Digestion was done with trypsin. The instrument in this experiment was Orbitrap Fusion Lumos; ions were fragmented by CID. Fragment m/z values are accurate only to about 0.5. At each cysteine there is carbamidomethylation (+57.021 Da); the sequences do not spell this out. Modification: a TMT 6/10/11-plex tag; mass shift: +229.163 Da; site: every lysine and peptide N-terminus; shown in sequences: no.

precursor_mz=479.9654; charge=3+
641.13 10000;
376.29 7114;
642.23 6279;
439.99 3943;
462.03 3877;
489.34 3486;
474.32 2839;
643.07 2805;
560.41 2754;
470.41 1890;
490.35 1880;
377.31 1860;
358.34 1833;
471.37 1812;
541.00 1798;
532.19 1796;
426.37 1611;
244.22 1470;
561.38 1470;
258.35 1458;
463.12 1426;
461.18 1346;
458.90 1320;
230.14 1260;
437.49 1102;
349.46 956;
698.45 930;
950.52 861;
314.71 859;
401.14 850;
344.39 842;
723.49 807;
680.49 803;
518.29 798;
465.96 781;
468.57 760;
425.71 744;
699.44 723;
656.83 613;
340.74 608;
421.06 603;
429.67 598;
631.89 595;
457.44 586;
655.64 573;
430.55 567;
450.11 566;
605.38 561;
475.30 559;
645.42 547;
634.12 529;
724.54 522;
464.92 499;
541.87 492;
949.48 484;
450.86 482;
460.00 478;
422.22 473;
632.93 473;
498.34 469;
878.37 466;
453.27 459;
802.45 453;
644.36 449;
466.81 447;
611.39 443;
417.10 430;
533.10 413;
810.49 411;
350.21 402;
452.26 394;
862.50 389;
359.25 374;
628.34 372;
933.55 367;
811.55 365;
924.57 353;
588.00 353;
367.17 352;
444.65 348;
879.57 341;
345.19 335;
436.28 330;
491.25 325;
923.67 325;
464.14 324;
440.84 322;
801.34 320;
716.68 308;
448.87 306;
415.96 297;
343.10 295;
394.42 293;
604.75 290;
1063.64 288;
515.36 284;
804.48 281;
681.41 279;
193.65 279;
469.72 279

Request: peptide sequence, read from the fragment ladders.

The precursor, m/z 479.9654 with charge state 3+, has neutral mass 1436.874 Da.

For the y series, read from the C-terminus and start from water plus a proton (19.018):
y1 376.29: +357.27 = K(+229.16)
y2 489.34: +113.05 = L/I
y3 560.41: +71.07 = A
y4 723.49: +163.08 = Y
y5 810.49: +87.00 = S
y6 923.67: +113.18 = L/I
Remainder from the last y ion to MH+: 514.21 = a mass that would fit E + R, or V + W, after taking off the terminal +229.16

b series, read from the N-terminus, starting from a proton (1.007):
b2 515.36: +514.35 = a mass that would fit E + R, or V + W, after taking off the terminal +229.16
b3 628.34: +112.98 = L/I
b5 878.37: +250.03 = a mass that would fit H + L/I, or S + Y
b6 949.48: +71.11 = A
Spacing between the final b ion and MH+ minus water: 470.39 = a mass that would fit K(+229.16) + L/I

These singly charged ions give only part of the sequence: <gap 514.35>LSYALK. Any L could be I.

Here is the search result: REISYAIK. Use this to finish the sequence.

514.35: (+229.16)-RE, 514.307 by calculation
Whole peptide: calculated 1436.876 Da, measured 1436.874.

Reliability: 0.99
Fragment annotation: y1 = 376.29, y2 = 489.34, y3 = 560.41, y4 = 723.49, y5 = 810.49, y6 = 923.67, y6^2 = 462.03, b2 = 515.36, b2^2 = 258.35, b3 = 628.34, b3^2 = 314.71, b5 = 878.37, b5^2 = 439.99, b6 = 949.48, b7^2 = 532.19, b4-H2O^2 = 349.46, precursor-H2O^3 = 474.32, y1 M+1 = 377.31